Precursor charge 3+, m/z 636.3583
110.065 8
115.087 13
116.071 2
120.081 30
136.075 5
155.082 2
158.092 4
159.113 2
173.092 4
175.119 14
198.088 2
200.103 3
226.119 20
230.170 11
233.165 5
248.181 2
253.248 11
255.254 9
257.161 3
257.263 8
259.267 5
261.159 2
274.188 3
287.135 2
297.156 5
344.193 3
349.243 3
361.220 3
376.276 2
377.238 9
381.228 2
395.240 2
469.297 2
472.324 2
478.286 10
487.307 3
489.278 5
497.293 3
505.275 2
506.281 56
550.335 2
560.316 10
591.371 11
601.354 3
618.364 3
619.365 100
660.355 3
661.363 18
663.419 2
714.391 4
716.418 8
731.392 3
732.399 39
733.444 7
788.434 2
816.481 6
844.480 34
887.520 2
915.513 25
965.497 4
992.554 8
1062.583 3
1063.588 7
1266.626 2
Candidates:
- [TMT6plex]-FELPQAFIATAQSVR (0.99)
Matched intensity: 81%
Bonds covered: 14 of 14
Taxon: Pisum sativum
Peak labels:
120.081 F immonium
155.082 AT-H2O internal
158.092 y1-NH3
173.092 AT internal
175.119 y1
200.103 QA internal
226.119 PQ internal
230.170 cleaved tag
233.165 FI-CO internal
257.161 y2-NH3
261.159 FI internal
274.188 y2
287.135 AQS internal
297.156 PQA internal
344.193 y3-NH3
349.243 a1
361.220 y3
377.238 b1
478.286 a2
489.278 y4
506.281 b2
560.316 y5
591.371 a3
601.354 b3-H2O
619.365 b3
661.363 y6
714.391 y7-H2O
716.418 b4
732.399 y7
816.481 a5
844.480 b5
887.520 a6
915.513 b6
992.554 y9
1062.583 b7
1063.588 y10

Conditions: The sample derives from Lathyrus oleraceus subsp. oleraceus. Recorded for this sample: material: seed protein isolate. Peptides were produced with trypsin as the protease. Which instrument? Q Exactive.